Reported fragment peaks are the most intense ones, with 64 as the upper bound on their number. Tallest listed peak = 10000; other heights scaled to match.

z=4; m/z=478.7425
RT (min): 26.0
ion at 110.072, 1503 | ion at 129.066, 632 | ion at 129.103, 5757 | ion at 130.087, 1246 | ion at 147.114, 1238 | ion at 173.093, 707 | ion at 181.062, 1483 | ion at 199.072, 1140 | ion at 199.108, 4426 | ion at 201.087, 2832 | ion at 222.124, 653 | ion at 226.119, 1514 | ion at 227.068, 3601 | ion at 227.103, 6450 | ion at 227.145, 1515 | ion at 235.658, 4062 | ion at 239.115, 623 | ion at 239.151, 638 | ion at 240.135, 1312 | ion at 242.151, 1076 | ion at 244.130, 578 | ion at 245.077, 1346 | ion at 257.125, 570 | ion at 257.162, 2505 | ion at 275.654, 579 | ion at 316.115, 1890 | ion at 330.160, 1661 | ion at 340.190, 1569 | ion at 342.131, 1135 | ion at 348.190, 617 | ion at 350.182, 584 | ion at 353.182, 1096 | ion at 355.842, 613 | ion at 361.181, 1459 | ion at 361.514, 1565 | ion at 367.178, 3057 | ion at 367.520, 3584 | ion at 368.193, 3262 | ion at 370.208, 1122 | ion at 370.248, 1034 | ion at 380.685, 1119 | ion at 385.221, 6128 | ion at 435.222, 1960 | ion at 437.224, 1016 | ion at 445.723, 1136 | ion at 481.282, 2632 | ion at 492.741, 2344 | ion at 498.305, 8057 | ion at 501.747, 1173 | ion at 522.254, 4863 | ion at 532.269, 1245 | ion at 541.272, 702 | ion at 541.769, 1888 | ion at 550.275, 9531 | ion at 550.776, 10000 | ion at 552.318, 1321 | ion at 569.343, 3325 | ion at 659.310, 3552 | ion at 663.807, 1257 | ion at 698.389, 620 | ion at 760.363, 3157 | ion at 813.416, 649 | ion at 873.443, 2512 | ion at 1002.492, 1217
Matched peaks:
110.07,imm(H)
129.10,y1-H2O
130.09,y1-NH3
147.11,y1
173.09,int(AE-CO)
199.11,int(PE-CO)
201.09,int(AE)
227.07,int(ED-H2O)
227.10,int(PE)
239.12,int(TH)
239.15,b2-H2O
240.14,b2-NH3
242.15,int(QI)
244.13,y2-NH3
245.08,int(ED)
257.13,int(QQ)
257.16,b2
316.12,int(AED)
330.16,y6++
340.19,int(PEL)
342.13,int(EDP)
348.19,y3
368.19,b3-NH3
370.21,int(QQI)
380.69,y7++
385.22,b3
435.22,y4
437.22,y8++
481.28,b4-NH3
492.74,y9-H2O++
498.31,b4
501.75,y9++
522.25,y5
541.27,y10-H2O++
541.77,y10-NH3++
550.28,y10++
550.78,y10++ iso1
552.32,b5-NH3
569.34,b5
659.31,y6
698.39,b6
760.36,y7
813.42,b7
873.44,y8
1002.49,y9
ID: KQQIAEDPELTHSSSNK
Confidence in the match: firm
Modified residues: none
From protein: Ras-related protein Rab-23 (RAB23, Q9ULC3)
Neutral mass: 1910.941 Da

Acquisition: The sample derives from Homo sapiens. The technique used to fragment the peptides was HCD.